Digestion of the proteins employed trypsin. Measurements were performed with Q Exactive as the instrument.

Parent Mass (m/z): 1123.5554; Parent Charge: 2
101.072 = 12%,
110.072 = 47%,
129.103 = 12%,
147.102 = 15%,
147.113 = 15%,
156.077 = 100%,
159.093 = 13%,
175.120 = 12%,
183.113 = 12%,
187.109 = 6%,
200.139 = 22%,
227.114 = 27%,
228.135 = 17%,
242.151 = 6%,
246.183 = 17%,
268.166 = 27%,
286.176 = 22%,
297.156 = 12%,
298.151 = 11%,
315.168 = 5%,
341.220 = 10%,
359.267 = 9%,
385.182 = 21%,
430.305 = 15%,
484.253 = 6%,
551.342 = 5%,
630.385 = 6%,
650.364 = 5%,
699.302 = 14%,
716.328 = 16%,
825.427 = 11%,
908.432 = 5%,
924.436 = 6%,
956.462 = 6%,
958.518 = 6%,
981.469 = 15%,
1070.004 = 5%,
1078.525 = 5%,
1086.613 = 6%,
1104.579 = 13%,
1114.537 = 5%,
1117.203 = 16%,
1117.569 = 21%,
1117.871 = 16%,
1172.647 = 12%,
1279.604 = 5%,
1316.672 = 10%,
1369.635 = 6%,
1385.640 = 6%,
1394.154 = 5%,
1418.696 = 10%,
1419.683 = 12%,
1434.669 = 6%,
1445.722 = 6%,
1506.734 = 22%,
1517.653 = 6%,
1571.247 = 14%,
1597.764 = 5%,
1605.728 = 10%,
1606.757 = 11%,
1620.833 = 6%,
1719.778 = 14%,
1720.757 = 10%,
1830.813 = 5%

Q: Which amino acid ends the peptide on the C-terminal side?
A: It is lysine (K).

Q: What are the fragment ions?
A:
m/z 101.072: imm Q
m/z 129.103: y1-H2O
m/z 147.113: y1
m/z 187.109: b2
m/z 246.183: y2
m/z 268.166: b3-H2O
m/z 286.176: b3
m/z 341.220: int. VLQ
m/z 359.267: y3
m/z 430.305: y4
m/z 630.385: y6
m/z 924.436: y16(2+)
m/z 958.518: y9
m/z 1086.613: y10
m/z 1114.537: prec-H2O(2+)
m/z 1316.672: y12
m/z 1445.722: y13
m/z 1517.653: b13
m/z 1605.728: y14
m/z 1719.778: y15
m/z 1830.813: y16-NH3

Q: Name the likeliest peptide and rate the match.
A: VSVLQNC(+57.02)EDDKNDVAEALVK (confidence 99%)

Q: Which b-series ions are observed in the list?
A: b2, b3 and b13.

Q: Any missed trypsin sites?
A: 1 (after K11).

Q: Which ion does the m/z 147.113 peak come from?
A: The ion at m/z 147.113 is y1, corresponding to the last residue (K), charge 1+.

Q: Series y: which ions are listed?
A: y1, y2, y3, y4, y6, y9, y10, y12, y13, y14, y15 and y16.